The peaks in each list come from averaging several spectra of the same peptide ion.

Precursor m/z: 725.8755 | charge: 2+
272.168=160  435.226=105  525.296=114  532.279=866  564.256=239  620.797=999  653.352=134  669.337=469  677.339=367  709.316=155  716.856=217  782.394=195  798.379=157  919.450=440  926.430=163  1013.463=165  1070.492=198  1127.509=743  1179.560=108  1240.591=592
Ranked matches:
  PILGGSQEHPYPR (99%)
PTMs: none
Formula: C65H99N19O19
Bonds covered: 11 of 12
Residues whose order the peaks leave open: P12-R13
Identified fragments:
272.168: y2
435.226: y3
525.296: b6
532.279: y4
564.256: y10(2+)
620.797: y11(2+)
653.352: b7
669.337: y5
677.339: y12(2+)
716.856: p-H2O(2+)
782.394: b8
798.379: y6
919.450: b9
926.430: y7
1013.463: y8
1070.492: y9
1127.509: y10
1179.560: b11
1240.591: y11

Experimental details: Sample organism: Zea mays. Precursors were fragmented using CID.